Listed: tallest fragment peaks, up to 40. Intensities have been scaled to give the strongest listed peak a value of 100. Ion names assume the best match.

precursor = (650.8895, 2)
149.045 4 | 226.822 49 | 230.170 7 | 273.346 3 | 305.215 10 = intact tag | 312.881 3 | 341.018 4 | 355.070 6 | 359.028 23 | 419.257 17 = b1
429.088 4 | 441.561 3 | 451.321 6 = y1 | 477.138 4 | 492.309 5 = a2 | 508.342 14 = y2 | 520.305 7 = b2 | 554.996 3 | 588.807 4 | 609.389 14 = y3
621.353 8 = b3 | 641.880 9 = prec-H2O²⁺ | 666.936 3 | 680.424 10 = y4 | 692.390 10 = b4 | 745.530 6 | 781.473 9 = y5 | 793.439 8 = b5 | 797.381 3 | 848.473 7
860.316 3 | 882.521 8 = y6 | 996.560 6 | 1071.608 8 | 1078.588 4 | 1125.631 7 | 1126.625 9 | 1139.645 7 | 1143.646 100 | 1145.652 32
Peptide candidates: {"[TMTpro]-NTTATGK[TMTpro]": "very strong"}
PTMs: a TMTpro tag on the N-terminus and a TMTpro tag on K7; Formula: C43[13C]14H99N11[15N]4O18; Matched intensity: 30%; Observed mass: 1299.764 Da; Specificity: one end was not made by the enzyme; Order not shown by the fragments: none

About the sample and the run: Protein digestion was performed with trypsin. The instrument in this experiment was Orbitrap Fusion Lumos.